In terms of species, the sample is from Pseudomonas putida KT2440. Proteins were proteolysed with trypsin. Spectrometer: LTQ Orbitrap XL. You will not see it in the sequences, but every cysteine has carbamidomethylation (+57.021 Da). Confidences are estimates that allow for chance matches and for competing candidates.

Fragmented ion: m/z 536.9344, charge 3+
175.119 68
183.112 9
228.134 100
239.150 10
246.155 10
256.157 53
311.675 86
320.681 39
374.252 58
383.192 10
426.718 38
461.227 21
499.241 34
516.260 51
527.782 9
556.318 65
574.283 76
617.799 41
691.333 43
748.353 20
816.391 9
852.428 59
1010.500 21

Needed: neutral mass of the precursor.
The expression (m/z − 1.00728) × 3 evaluates to 1607.781 Da.

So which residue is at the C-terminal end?
R = arginine.

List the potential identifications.
1. LNFSHGTPDEHKAR	99%

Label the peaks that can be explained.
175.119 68 y1
183.112 9 n/a
228.134 100 b2
239.150 10 n/a
246.155 10 y2
256.157 53 y4++
311.675 86 y5-H2O++
320.681 39 y5++
374.252 58 y3
383.192 10 n/a
426.718 38 y7++
461.227 21 y12+++
499.241 34 y13+++
516.260 51 n/a
527.782 9 n/a
556.318 65 n/a
574.283 76 y10++
617.799 41 y11++
691.333 43 y12++
748.353 20 y13++
816.391 9 n/a
852.428 59 y7
1010.500 21 y9